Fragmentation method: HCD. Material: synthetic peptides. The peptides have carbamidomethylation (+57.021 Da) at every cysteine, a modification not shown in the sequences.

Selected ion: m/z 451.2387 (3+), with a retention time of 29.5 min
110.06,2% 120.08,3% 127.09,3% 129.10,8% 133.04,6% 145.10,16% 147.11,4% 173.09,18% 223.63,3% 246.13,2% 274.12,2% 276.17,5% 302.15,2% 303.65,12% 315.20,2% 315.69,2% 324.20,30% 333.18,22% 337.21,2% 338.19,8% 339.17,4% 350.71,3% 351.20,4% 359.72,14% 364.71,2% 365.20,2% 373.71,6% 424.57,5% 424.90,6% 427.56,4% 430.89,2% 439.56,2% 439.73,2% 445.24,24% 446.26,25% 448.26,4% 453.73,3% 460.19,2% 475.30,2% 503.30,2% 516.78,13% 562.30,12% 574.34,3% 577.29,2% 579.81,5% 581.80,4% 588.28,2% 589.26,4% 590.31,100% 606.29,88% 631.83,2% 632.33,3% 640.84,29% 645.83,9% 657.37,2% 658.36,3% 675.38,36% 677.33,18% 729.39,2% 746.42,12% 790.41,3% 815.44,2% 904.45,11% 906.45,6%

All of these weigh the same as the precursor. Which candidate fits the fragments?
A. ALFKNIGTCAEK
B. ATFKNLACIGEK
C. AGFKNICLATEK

Option B, ATFKNLACIGEK. In terms of matched b and y ions, the counts are 3 for A, 22 for B and 3 for C.

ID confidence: firm
Ion assignments: 590.31 y10(2+) | 606.29 y5 | 675.38 b6 | 640.84 y11(2+) | 446.26 y4 | 445.24 precursor-H2O(3+) | 333.18 y3 | 677.33 y6 | 173.09 b2 | 145.10 a2 | 516.78 y9(2+) | 562.30 b5 | 746.42 b7 | 303.65 y5(2+) | 904.45 y8 | 129.10 y1-H2O | 338.19 b6(2+) | 133.04 immonium C(cam) | 373.71 b7(2+) | 906.45 b8 | 276.17 internal FK | 589.26 y5-NH3 | 147.11 y1 | 427.56 y11(3+) | 581.80 y10-NH3(2+) | 448.26 b4 | 339.17 y6(2+) | 120.08 immonium F | 658.36 b6-NH3 | 453.73 b8(2+) | 790.41 y7 | 223.63 y4(2+) | 632.33 y11-H2O(2+)+i | 365.20 b7-NH3(2+) | 503.30 internal FKNL | 588.28 y5-H2O | 631.83 y11-H2O(2+) | 246.13 internal CI-CO | 460.19 internal CIGE | 364.71 b7-H2O(2+) | 729.39 b7-NH3 | 657.37 b6-H2O | 274.12 internal CI | 302.15 b3-H2O